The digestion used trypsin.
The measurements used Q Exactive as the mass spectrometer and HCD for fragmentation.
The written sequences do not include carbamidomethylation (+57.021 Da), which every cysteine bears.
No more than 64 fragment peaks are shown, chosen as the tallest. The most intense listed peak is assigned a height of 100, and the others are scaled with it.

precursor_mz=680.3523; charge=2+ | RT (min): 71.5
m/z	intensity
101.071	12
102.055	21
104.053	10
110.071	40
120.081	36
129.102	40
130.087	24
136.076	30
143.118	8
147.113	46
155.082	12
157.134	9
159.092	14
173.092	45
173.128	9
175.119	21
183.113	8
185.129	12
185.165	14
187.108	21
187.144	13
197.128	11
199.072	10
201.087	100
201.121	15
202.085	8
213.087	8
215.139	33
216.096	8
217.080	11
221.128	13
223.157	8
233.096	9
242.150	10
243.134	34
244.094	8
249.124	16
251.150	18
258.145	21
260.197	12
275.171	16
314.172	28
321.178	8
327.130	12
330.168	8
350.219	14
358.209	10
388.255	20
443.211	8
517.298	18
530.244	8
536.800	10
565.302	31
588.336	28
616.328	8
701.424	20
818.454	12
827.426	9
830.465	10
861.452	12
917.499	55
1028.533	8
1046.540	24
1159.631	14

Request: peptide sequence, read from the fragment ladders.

Precursor at m/z 680.3523 and 2+, hence neutral mass 1358.690 Da.

y ions, from the C-terminus, starting at water plus a proton (19.018):
y1 147.113: +128.095 = K
y2 275.171: +128.058 = Q
y3 388.255: +113.084 = L/I
y4 517.298: +129.043 = E
y5 588.336: +71.038 = A
y6 701.424: +113.088 = L/I
y7 830.465: +129.041 = E
y8 917.499: +87.034 = S
y9 1046.540: +129.041 = E
y10 1159.631: +113.091 = L/I
Between the last y ion and the whole peptide (MH+): 200.07 = tentatively A + E, order unknown

Beginning at a proton (1.007), read the b ions from the N-terminus:
b2 201.087: +200.080 = tentatively A + E, order unknown
b3 314.172: +113.085 = L/I
b4 443.211: +129.039 = E
b5 530.244: +87.033 = S

Result: <gap 200.080>LESELAELQK, incomplete where a mass is shown. Mass does not tell L from I, so L stands for either.

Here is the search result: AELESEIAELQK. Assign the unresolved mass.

AE accounts for the 200.080 gap (calc. 200.080).
Calculated mass 1358.693 Da; observed 1358.690 Da.

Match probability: 99%
Matched peaks: 101.071 = Imm-Q; 102.055 = Imm-E; 129.102 = y1-H2O; 130.087 = y1-NH3; 147.113 = y1; 157.134 = internal IA-CO; 173.092 = a2; 185.129 = internal IA; 199.072 = internal ES-H2O; 201.087 = b2; 215.139 = internal EL-CO; 217.080 = internal ES; 242.150 = internal LQ; 243.134 = internal EL; 258.145 = y2-NH3; 275.171 = y2; 314.172 = b3; 330.168 = internal LES; 388.255 = y3; 443.211 = b4; 517.298 = y4; 530.244 = b5; 588.336 = y5; 701.424 = y6; 830.465 = y7; 917.499 = y8; 1028.533 = y9-H2O; 1046.540 = y9; 1159.631 = y10